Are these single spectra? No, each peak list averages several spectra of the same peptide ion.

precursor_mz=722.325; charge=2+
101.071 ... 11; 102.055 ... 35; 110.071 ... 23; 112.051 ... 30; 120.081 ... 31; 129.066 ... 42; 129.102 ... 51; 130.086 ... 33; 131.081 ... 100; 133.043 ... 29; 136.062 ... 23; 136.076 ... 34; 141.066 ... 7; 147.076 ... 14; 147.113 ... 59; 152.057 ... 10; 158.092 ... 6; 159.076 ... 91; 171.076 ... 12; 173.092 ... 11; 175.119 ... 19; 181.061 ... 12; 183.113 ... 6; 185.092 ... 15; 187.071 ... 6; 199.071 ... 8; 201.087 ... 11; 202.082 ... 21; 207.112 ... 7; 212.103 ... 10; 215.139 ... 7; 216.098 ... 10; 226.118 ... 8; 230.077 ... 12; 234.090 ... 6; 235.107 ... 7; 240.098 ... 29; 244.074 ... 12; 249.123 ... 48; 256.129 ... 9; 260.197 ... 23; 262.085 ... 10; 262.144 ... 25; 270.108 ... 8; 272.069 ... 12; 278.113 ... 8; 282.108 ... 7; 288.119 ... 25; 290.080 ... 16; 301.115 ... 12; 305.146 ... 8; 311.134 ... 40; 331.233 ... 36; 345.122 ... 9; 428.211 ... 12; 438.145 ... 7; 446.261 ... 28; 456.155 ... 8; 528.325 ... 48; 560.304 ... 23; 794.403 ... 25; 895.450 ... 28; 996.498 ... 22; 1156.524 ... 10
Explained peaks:
102.055 immonium E
129.102 y1-H2O
130.086 y1-NH3
131.081 a2
133.043 immonium C(cam)
136.076 immonium Y
141.066 b2-H2O
147.113 y1
159.076 b2
173.092 internal-TA
187.071 internal-N(deam)A
201.087 internal-AE
202.082 internal-NN(deam)-CO
207.112 internal-AY-CO
230.077 internal-NN(deam)
234.090 internal-C(cam)T-CO
235.107 internal-AY
244.074 internal-C(cam)T-H2O
260.197 y2
262.085 internal-C(cam)T
270.108 b3-H2O
272.069 internal-EC(cam)-H2O
278.113 internal-YN
288.119 b3
290.080 internal-EC(cam)
301.115 internal-NN(deam)A
331.233 y3
446.261 y4
560.304 y5
794.403 y7
895.450 y8
996.498 y9
1156.524 y10
Match: SAEC(cam)TTAYNN(deam)ALK
How sure: 98%
PTMs: carbamidomethylation on C4 and deamidation on N10
Calculated monoisotopic mass: 1442.6348 Da
Matched intensity: 60%
Backbone bonds with an ion: 10 of 12
Stretches of unproven order: S1-A2, A7-Y8

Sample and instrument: Sample origin: Escherichia coli. Ions fragmented via HCD.